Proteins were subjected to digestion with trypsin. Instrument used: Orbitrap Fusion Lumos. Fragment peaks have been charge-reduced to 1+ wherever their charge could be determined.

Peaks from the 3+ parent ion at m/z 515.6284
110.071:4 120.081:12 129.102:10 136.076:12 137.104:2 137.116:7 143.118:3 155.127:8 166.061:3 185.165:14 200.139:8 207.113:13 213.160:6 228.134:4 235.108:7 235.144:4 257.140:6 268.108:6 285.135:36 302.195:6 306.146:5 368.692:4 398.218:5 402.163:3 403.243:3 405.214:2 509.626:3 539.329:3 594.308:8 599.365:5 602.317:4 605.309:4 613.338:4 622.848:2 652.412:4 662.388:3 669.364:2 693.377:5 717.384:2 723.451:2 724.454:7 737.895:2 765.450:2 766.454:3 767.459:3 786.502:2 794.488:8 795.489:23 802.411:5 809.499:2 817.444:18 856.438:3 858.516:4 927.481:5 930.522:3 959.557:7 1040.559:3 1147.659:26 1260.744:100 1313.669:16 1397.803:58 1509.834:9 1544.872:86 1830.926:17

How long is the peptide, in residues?
The peptide is 13 residues long.

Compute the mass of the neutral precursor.
Applying (m/z − 1.00728) × 3 yields 1543.863 Da.

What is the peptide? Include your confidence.
FHLGDR(+10)PIPVTFK(+8), almost certain

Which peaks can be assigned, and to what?
ion	m/z
y(1)	155.127
y(2)	302.195
y(3)	403.243
y(5)	599.365
y(7)	809.499
y(10)	1147.659
y(11)	1260.744
y(12)	1397.803
b(2)	285.135
b(3)	398.218
b(6) 2+	368.692
y(1)-H2O	137.116
b(11)-H2O 2+	613.338
a(2)	257.140
p-H2O 3+	509.626
p	1544.872
Imm-H	110.071
Imm-F	120.081